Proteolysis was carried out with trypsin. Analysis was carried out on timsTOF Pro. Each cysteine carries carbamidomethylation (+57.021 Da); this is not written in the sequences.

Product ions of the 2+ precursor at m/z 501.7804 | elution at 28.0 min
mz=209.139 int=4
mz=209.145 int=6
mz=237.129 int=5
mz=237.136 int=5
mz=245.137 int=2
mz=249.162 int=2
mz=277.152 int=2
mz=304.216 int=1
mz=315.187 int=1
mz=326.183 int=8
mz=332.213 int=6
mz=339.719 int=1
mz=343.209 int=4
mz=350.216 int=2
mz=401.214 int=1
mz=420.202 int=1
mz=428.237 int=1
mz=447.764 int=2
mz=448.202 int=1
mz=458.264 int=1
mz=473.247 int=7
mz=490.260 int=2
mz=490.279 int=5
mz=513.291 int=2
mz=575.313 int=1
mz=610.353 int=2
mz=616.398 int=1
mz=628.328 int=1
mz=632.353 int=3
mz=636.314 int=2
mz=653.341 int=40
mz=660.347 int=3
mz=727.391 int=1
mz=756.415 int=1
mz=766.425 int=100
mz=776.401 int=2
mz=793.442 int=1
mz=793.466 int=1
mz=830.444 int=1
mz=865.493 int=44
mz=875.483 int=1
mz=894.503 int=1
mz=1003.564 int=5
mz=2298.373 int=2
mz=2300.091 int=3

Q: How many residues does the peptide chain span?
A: The peptide has 8 residues.

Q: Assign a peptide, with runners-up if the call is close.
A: HVIYFPAR - very strong

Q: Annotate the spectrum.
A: 343.209 -> y_3; 490.279 -> y_4; 653.341 -> y_5; 766.425 -> y_6; 865.493 -> y_7; 237.136 -> b_2; 350.216 -> b_3; 513.291 -> b_4; 660.347 -> b_5; 326.183 -> y_3-NH3; 473.247 -> y_4-NH3; 237.129 -> y_4-NH3++; 636.314 -> y_5-NH3; 332.213 -> b_3-H2O; 209.139 -> a_2; 632.353 -> a_5

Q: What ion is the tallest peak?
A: Assignment for m/z 766.425: y_6, i.e. the last 6 residues (IYFPAR), charge 1+.

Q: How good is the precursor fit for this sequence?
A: m/z calculated: 501.7796. Resulting error: +1.6 ppm.

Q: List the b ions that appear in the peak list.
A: b2, b3, b4 and b5.